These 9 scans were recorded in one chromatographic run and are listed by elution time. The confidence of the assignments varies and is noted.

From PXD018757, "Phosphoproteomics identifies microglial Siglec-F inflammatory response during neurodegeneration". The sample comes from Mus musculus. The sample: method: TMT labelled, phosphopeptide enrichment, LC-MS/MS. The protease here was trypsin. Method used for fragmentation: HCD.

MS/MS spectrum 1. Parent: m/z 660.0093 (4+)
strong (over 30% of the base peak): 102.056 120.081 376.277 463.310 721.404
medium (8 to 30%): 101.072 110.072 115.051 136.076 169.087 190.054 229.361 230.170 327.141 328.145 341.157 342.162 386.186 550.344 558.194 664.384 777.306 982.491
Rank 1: [Acetyl]-M[Oxidation]HGHGGYDSDFS[Phospho]DDEQGGGSSK[TMT6plex]
P(correct): 0.60
Alternative assignments: [Acetyl]-M[Oxidation]HGHGGYDS[Phospho]DFSDDEQGGGSSK[TMT6plex] 0.25; [Acetyl]-M[Oxidation]HGHGGY[Phospho]DSDFSDDEQGGGSSK[TMT6plex] 0.05
Protein match: Protein FRA10AC1 homolog (Fra10ac1, Q8BP78); Protein's organism: Mus musculus
Peak annotations for the first candidate:
m/z 376.28: y1
m/z 463.31: y2
m/z 550.34: y3
m/z 664.38: y5
m/z 721.40: y6
m/z 190.05: b1
m/z 558.19: b10++
m/z 115.05: internal GG
m/z 101.07: Q immonium
m/z 102.06: E immonium
m/z 110.07: H immonium
m/z 120.08: F immonium
m/z 136.08: Y immonium
m/z 230.17: intact tag

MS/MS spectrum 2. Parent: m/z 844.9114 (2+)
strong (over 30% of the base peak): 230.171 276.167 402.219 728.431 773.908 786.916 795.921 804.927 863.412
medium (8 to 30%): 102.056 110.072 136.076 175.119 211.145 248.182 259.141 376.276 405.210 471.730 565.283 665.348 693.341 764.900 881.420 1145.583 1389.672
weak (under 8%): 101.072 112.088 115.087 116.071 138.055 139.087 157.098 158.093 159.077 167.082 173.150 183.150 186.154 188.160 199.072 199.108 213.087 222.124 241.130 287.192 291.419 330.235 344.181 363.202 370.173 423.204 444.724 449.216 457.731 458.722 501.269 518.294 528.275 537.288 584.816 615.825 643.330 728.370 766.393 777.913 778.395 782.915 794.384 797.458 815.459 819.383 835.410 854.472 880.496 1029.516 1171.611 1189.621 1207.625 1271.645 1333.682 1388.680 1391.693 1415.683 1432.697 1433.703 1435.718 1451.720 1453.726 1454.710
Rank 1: [TMT6plex]-GDYQTS[Phospho]PLLETR
P(correct): 0.95
Alternative assignments: [TMT6plex]-GDYQT[Phospho]SPLLETR 0.05
Chemical formula: C67[13C]4H115N17[15N]O27P; Monoisotopic mass: 1687.8021 Da; Precursor mass error: +3.6 ppm; Explained intensity: 50%; Protein match: Scinderin (Scin, Q60604); Protein's organism: Mus musculus; Stretches of unproven order: P7-L8
Peak annotations for the first candidate:
m/z 175.12: y1
m/z 276.17: y2
m/z 405.21: y3
m/z 518.29: y4
m/z 728.43: y6
m/z 287.19: b1
m/z 402.22: b2
m/z 565.28: b3
m/z 693.34: b4
m/z 794.38: b5
m/z 158.09: y1-NH3
m/z 259.14: y2-NH3
m/z 501.27: y4-NH3
m/z 797.46: y7-H3PO4
m/z 1189.62: y10-H3PO4
m/z 863.41: b6-H3PO4
m/z 537.29: a3
m/z 665.35: a4
m/z 766.39: a5
m/z 795.92: precursor-H3PO4++
m/z 183.15: internal PL-CO
m/z 211.15: internal PL
m/z 344.18: internal LET
m/z 101.07: Q immonium
m/z 102.06: E immonium
m/z 112.09: R-NH3 immonium
m/z 136.08: Y immonium
m/z 230.17: intact tag

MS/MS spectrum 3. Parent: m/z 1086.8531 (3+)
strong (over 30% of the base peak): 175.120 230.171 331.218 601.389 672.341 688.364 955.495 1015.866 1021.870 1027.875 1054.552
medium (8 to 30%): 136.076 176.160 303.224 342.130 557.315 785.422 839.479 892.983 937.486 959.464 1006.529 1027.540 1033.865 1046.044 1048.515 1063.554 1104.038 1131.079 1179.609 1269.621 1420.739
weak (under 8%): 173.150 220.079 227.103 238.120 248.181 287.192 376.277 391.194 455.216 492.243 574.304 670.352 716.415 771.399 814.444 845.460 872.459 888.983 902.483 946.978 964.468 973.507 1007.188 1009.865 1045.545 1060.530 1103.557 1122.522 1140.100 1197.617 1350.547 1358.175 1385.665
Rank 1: [TMT6plex]-TPEDIST[Phospho]PPEGTK[TMT6plex]PC[Carbamidomethyl]LQT[Phospho]PVTSER
P(correct): 0.95
Chemical formula: C127[13C]8H224N32[15N]2O52P2S; Monoisotopic mass: 3257.5334 Da; Precursor mass error: +1.3 ppm; Explained intensity: 52%; Protein match: Ankyrin-2 (Ank2, Q8C8R3); Protein's organism: Mus musculus; Stretches of unproven order: P2-E3, T7-T18, P19-V20, S22-E23
Peak annotations:
m/z 175.12: y1
m/z 391.19: y3
m/z 492.24: y4
m/z 688.36: y6
m/z 331.22: b1
m/z 557.32: b3
m/z 672.34: b4
m/z 785.42: b5
m/z 872.46: b6
m/z 670.35: y6-H2O
m/z 771.40: y7-H3PO4
m/z 1269.62: y11-H3PO4
m/z 892.98: y14-H3PO4++
m/z 1054.55: y17-H3PO4++
m/z 955.50: b7-H3PO4
m/z 303.22: a1
m/z 227.10: internal PE
m/z 342.13: internal PED
m/z 455.22: internal PEDI
m/z 839.48: internal PPEGTK[TMT6plex]
m/z 230.17: intact tag

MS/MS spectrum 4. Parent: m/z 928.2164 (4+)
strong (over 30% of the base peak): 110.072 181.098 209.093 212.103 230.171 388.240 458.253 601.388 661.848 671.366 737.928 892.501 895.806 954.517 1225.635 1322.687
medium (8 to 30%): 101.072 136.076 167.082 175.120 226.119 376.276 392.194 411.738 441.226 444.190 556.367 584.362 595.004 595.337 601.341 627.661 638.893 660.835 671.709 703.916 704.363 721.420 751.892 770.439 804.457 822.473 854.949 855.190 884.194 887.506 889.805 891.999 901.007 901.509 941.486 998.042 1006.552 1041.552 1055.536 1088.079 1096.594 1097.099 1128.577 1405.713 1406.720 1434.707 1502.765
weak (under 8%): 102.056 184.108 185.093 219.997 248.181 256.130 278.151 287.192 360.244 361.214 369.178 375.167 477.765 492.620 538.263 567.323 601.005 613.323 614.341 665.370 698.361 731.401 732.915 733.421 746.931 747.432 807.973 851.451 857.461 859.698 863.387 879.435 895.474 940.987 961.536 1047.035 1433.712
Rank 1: [TMT6plex]-GTPVHTPK[TMT6plex]ES[Phospho]PAGTPNPT[Phospho]PPSSPSVGGVPWR
P(correct): 0.85
Alternative assignments: [TMT6plex]-GTPVHTPK[TMT6plex]ESPAGT[Phospho]PNPT[Phospho]PPSSPSVGGVPWR 0.15
Chemical formula: C153[13C]8H253N41[15N]2O53P2; Monoisotopic mass: 3708.8108 Da; Precursor mass error: +6.9 ppm; Explained intensity: 60%; Protein match: Serine/threonine-protein kinase BRSK2 (Brsk2, Q69Z98); Protein's organism: Mus musculus; Stretches of unproven order: P3-V4, P7-K8, E9-N16, P17-T18, G27-V28, P29-W30
Peak annotations for the first candidate:
m/z 175.12: y1
m/z 458.25: y3
m/z 614.34: y5
m/z 671.37: y6
m/z 770.44: y7
m/z 857.46: y8
m/z 954.52: y9
m/z 477.77: y9++
m/z 1041.55: y10
m/z 1128.58: y11
m/z 1225.64: y12
m/z 613.32: y12++
m/z 1322.69: y13
m/z 661.85: y13++
m/z 287.19: b1
m/z 388.24: b2
m/z 584.36: b4
m/z 721.42: b5
m/z 361.21: b5++
m/z 822.47: b6
m/z 411.74: b6++
m/z 638.89: b8++
m/z 1055.54: b16++
m/z 441.23: y3-NH3
m/z 1405.71: y14-H3PO4
m/z 1502.77: y15-H3PO4
m/z 751.89: y15-H3PO4++
m/z 804.46: b6-H2O
m/z 901.51: b7-H2O
m/z 737.93: b10-H3PO4++
m/z 901.01: b14-H3PO4++
m/z 940.99: b14-H2O++
m/z 941.49: b14-NH3++
m/z 1006.55: b16-H3PO4++
m/z 1047.04: b16-NH3++
m/z 360.24: a2
m/z 556.37: a4
m/z 167.08: internal PS-H2O
m/z 184.11: internal PN-CO
m/z 185.09: internal PS
m/z 212.10: internal PN
m/z 226.12: internal PAG
m/z 256.13: internal GTP
m/z 369.18: internal PPSS
m/z 538.26: internal PAGTPN
m/z 102.06: E immonium
m/z 110.07: H immonium
m/z 230.17: intact tag
m/z 1406.72: y14-H3PO4 M+1

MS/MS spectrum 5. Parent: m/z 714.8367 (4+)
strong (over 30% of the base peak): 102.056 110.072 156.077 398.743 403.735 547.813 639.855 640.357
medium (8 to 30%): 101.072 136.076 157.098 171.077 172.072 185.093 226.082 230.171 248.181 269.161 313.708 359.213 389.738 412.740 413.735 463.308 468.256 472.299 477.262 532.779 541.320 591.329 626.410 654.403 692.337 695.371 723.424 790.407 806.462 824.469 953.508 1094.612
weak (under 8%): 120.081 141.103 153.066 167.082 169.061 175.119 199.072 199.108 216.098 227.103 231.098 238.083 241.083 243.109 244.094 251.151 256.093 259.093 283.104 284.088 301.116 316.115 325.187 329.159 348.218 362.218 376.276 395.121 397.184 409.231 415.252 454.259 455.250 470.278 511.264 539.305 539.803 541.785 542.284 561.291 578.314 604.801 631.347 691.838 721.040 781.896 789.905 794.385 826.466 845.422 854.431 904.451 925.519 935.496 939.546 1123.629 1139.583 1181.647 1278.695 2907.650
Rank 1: [TMT6plex]-ELS[Phospho]LS[Phospho]TEEGNEPSPEK[TMT6plex]NQLH
P(correct): 0.55
Alternative assignments: [TMT6plex]-ELS[Phospho]LST[Phospho]EEGNEPSPEK[TMT6plex]NQLH 0.40
Protein match: Transcription factor HIVEP2 (Hivep2, Q3UHF7); Protein's organism: Mus musculus
Peak annotations for the first candidate:
m/z 156.08: y1
m/z 269.16: y2
m/z 511.26: y4
m/z 1094.61: y7
m/z 547.81: y7++
m/z 1181.65: y8
m/z 591.33: y8++
m/z 1278.70: y9
m/z 639.86: y9++
m/z 789.91: y12++
m/z 854.43: y13++
m/z 359.21: b1
m/z 472.30: b2
m/z 251.15: y2-H2O
m/z 631.35: y9-NH3++
m/z 695.37: y10-H2O++
m/z 845.42: y13-H2O++
m/z 541.32: b3-H3PO4
m/z 654.40: b4-H3PO4
m/z 283.10: internal EGN-H2O
m/z 301.12: internal EGN
m/z 316.12: internal EEG
m/z 826.47: internal PEK[TMT6plex]NQ
m/z 939.55: internal PEK[TMT6plex]NQL
m/z 101.07: Q immonium
m/z 102.06: E immonium
m/z 110.07: H immonium
m/z 230.17: intact tag
m/z 640.36: y9++ M+1

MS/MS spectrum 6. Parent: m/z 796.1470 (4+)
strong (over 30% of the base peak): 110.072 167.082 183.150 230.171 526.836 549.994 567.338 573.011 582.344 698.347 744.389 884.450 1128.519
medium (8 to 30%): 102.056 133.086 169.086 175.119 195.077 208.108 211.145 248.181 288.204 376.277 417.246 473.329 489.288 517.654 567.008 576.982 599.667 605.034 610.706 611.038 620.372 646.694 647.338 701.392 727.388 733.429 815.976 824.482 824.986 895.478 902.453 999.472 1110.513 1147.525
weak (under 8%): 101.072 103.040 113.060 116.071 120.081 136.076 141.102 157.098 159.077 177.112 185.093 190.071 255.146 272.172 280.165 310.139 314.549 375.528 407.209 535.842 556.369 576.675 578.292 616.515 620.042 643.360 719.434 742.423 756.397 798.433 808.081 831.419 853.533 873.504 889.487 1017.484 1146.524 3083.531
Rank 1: [TMT6plex]-ERPK[TMT6plex]TPPSNLS[Phospho]PIEDAS[Phospho]PTEELR
P(correct): 0.90
Chemical formula: C125[13C]8H221N33[15N]2O50P2; Monoisotopic mass: 3180.5511 Da; Precursor mass error: +2.5 ppm; Explained intensity: 35%; Protein match: Protein piccolo (Pclo, Q9QYX7); Protein's organism: Mus musculus; Stretches of unproven order: E1-T5, P6-N9, L10-S17, T19-E20
Peak annotations:
m/z 175.12: y1
m/z 288.20: y2
m/z 417.25: y3
m/z 647.34: y5
m/z 744.39: y6
m/z 535.84: b5++
m/z 733.43: b9++
m/z 489.29: b9+++
m/z 407.21: y7-H3PO4++
m/z 884.45: y8-H3PO4
m/z 999.47: y9-H3PO4
m/z 1128.52: y10-H3PO4
m/z 526.84: b5-H2O++
m/z 824.48: b11-H3PO4++
m/z 556.37: internal PK[TMT6plex]T
m/z 102.06: E immonium
m/z 230.17: intact tag
m/z 824.99: b11-H3PO4++ M+1

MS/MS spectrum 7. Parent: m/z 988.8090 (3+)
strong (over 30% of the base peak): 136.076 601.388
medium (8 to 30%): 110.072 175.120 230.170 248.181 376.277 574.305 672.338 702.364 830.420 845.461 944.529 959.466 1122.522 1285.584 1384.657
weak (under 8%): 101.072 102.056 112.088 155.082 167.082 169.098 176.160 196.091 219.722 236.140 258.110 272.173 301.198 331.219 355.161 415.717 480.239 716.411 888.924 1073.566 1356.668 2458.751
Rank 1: [TMT6plex]-TQDQQEYYVTT[Phospho]PGAEVEDPQK[TMT6plex]
P(correct): 0.90
Alternative assignments: [TMT6plex]-TQDQQEYYVT[Phospho]TPGAEVEDPQK[TMT6plex] 0.10
Chemical formula: C120[13C]8H197N28[15N]2O48P; Monoisotopic mass: 2963.3843 Da; Precursor mass error: +7.0 ppm; Explained intensity: 76%; Protein match: Ankyrin-2 (Ank2, Q8C8R3); Protein's organism: Mus musculus; Stretches of unproven order: Q2-D3, T10-A14, P19-Q20
Peak annotations for the first candidate:
m/z 376.28: y1
m/z 601.39: y3
m/z 301.20: y3++
m/z 716.41: y4
m/z 845.46: y5
m/z 944.53: y6
m/z 1073.57: y7
m/z 331.22: b1
m/z 574.31: b3
m/z 702.36: b4
m/z 830.42: b5
m/z 959.47: b6
m/z 1122.52: b7
m/z 1285.58: b8
m/z 1384.66: b9
m/z 1356.67: a9
m/z 155.08: internal PG
m/z 258.11: internal QE
m/z 355.16: internal PGAE
m/z 101.07: Q immonium
m/z 102.06: E immonium
m/z 136.08: Y immonium
m/z 230.17: intact tag

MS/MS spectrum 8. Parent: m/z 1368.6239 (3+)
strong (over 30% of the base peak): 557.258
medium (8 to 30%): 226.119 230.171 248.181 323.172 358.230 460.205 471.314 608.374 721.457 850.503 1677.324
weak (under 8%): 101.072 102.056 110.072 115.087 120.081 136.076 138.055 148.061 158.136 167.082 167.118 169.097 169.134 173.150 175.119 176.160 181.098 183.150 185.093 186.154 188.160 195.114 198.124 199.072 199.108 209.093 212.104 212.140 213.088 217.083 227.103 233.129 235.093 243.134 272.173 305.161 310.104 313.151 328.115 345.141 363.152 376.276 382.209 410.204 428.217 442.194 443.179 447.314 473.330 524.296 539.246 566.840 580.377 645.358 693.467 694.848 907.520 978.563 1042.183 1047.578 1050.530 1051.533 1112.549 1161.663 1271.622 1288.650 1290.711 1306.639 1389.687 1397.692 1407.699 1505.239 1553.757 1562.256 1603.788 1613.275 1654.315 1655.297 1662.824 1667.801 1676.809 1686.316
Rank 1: [TMT6plex]-QLHIEGAS[Phospho]LELSDDDTESK[TMT6plex]TS[Phospho]DVNDTQPPQSE
P(correct): 0.25
Alternative assignments: [TMT6plex]-QLHIEGAS[Phospho]LELSDDDTES[Phospho]K[TMT6plex]TSDVNDTQPPQSE 0.20; [TMT6plex]-QLHIEGAS[Phospho]LELS[Phospho]DDDTESK[TMT6plex]TSDVNDTQPPQSE 0.15; [TMT6plex]-QLHIEGAS[Phospho]LELSDDDT[Phospho]ESK[TMT6plex]TSDVNDTQPPQSE 0.15
Peak annotations for the first candidate:
m/z 148.06: y1
m/z 235.09: y2
m/z 363.15: y3
m/z 460.21: y4
m/z 557.26: y5
m/z 358.23: b1
m/z 471.31: b2
m/z 608.37: b3
m/z 721.46: b4
m/z 850.50: b5
m/z 907.52: b6
m/z 978.56: b7
m/z 217.08: y2-H2O
m/z 345.14: y3-H2O
m/z 442.19: y4-H2O
m/z 443.18: y4-NH3
m/z 539.25: y5-H2O
m/z 1047.58: b8-H3PO4
m/z 524.30: b8-H3PO4++
m/z 645.36: b10-H3PO4++
m/z 580.38: a3
m/z 693.47: a4
m/z 167.12: internal PP-CO
m/z 195.11: internal PP
m/z 198.12: internal QP-CO
m/z 226.12: internal QP
m/z 243.13: internal IE
m/z 313.15: internal PQS
m/z 323.17: internal QPP
m/z 410.20: internal PPQS
m/z 101.07: Q immonium
m/z 102.06: E immonium
m/z 110.07: H immonium
m/z 230.17: intact tag

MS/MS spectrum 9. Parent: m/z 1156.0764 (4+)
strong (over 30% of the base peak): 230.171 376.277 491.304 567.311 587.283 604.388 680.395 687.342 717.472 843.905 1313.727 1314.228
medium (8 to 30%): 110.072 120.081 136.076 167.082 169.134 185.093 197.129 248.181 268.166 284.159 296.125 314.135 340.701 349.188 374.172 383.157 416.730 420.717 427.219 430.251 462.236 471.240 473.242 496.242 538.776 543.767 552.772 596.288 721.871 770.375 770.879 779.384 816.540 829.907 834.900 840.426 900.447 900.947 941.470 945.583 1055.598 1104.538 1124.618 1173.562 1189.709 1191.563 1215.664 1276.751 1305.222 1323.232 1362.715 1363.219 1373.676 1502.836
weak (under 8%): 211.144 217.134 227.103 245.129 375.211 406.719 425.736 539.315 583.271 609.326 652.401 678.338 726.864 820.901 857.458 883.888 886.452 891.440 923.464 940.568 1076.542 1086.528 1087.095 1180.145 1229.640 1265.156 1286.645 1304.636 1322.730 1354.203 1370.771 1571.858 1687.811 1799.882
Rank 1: [TMT6plex]-AEHIC[Carbamidomethyl]TYSLS[Phospho]PSELPVASVEK[TMT6plex]DS[Phospho]PESPFEVIIDK[TMT6plex]
P(correct): 0.95
Chemical formula: C191[13C]12H323N42[15N]3O70P2S; Monoisotopic mass: 4620.2608 Da; Precursor mass error: +3.4 ppm; Explained intensity: 79%; Protein match: Reticulon-3 (Rtn3, Q9ES97); Protein's organism: Mus musculus; Stretches of unproven order: A1-E2, L9-L14, P15-S23, P24-S26, P27-F28
Peak annotations:
m/z 376.28: y1
m/z 491.30: y2
m/z 604.39: y3
m/z 717.47: y4
m/z 816.54: y5
m/z 945.58: y6
m/z 1189.71: y8
m/z 1502.84: y11
m/z 1362.72: y20++
m/z 430.25: b2
m/z 567.31: b3
m/z 284.16: b3++
m/z 680.40: b4
m/z 340.70: b4++
m/z 840.43: b5
m/z 420.72: b5++
m/z 941.47: b6
m/z 471.24: b6++
m/z 1104.54: b7
m/z 552.77: b7++
m/z 1191.56: b8
m/z 596.29: b8++
m/z 1571.86: y12-H3PO4
m/z 1087.10: y15-H3PO4++
m/z 1180.15: y17-H3PO4++
m/z 1215.66: y18-H3PO4++
m/z 1313.73: y20-H3PO4++
m/z 1354.20: y20-NH3++
m/z 923.46: b6-H2O
m/z 462.24: b6-H2O++
m/z 1086.53: b7-H2O
m/z 543.77: b7-H2O++
m/z 1173.56: b8-H2O
m/z 587.28: b8-H2O++
m/z 1286.65: b9-H2O
m/z 1373.68: b10-H3PO4
m/z 687.34: b10-H3PO4++
m/z 779.38: b12-H3PO4++
m/z 843.91: b13-H3PO4++
m/z 883.89: b13-H2O++
m/z 1799.88: b14-H3PO4
m/z 900.45: b14-H3PO4++
m/z 539.32: a3
m/z 652.40: a4
m/z 1076.54: a7
m/z 167.08: internal PS-H2O
m/z 169.13: internal PV-CO
m/z 185.09: internal PS
m/z 197.13: internal PV
m/z 211.14: internal LP
m/z 217.13: internal PF-CO
m/z 227.10: internal PE
m/z 245.13: internal PF
m/z 268.17: internal PVA
m/z 296.13: internal PSE-H2O
m/z 314.14: internal PSE
m/z 374.17: internal PFE
m/z 427.22: internal PSEL
m/z 473.24: internal PFEV
m/z 110.07: H immonium
m/z 120.08: F immonium
m/z 136.08: Y immonium
m/z 230.17: intact tag
m/z 900.95: b14-H3PO4++ M+1
m/z 1314.23: y20-H3PO4++ M+1
m/z 1363.22: y20++ M+1